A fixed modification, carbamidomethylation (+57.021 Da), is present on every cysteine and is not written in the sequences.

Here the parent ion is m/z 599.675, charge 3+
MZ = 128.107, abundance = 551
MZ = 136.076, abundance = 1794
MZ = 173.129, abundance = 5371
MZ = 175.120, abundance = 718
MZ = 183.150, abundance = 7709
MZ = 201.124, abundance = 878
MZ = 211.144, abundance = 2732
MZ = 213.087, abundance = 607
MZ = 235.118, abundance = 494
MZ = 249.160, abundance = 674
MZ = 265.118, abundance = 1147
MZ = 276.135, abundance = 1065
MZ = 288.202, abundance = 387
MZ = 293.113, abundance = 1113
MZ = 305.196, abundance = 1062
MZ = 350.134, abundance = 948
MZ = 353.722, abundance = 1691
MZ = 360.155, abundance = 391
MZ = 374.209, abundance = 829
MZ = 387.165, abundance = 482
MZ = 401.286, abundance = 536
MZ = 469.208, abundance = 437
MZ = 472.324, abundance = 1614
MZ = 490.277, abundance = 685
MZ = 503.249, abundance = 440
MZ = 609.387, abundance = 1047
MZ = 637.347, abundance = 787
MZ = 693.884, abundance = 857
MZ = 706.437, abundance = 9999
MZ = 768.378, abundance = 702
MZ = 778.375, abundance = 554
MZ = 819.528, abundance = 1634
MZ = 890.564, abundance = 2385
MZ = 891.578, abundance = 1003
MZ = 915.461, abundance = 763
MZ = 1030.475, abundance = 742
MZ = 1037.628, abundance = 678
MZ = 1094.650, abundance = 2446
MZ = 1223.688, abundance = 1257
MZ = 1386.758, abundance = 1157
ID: TVPIYEGFALPHAILR 99%
Theoretical neutral mass: 1795.9985 Da | Share of listed intensity explained: 86% | Bond coverage: 13 of 15 | Protein: Actin, indirect flight muscle (Act88F, P83967) | Organism: Drosophila melanogaster | Precursor neutral mass: 1796.003 Da | Specificity: one end was not made by the enzyme | Residues whose order the peaks leave open: T1-V2, P3-I4
Fragment ions:
- y6, 706.437
- int. PI-CO, 183.150
- a2, 173.129
- int. PI, 211.144
- y10, 1094.650
- y8, 890.564
- imm Y, 136.076
- y6^2, 353.722
- y7, 819.528
- y4, 472.324
- y11, 1223.688
- y12, 1386.758
- int. YE-CO, 265.118
- int. YE, 293.113
- int. GFA, 276.135
- y5^2, 305.196
- y5, 609.387
- int. YEG, 350.134
- b2, 201.124
- y12^2, 693.884
- int. PIY, 374.209
- y1, 175.120
- y9, 1037.628
- y3, 401.286
- int. PH, 235.118
- int. PIYE, 503.249
- y2, 288.202

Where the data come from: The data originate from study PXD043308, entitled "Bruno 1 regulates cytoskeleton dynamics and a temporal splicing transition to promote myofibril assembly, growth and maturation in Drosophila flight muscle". The biological source of the sample is Drosophila melanogaster. Recorded for this sample: material: flight muscle. Proteolysis: trypsin. Spectra were recorded on Q Exactive HF using HCD fragmentation.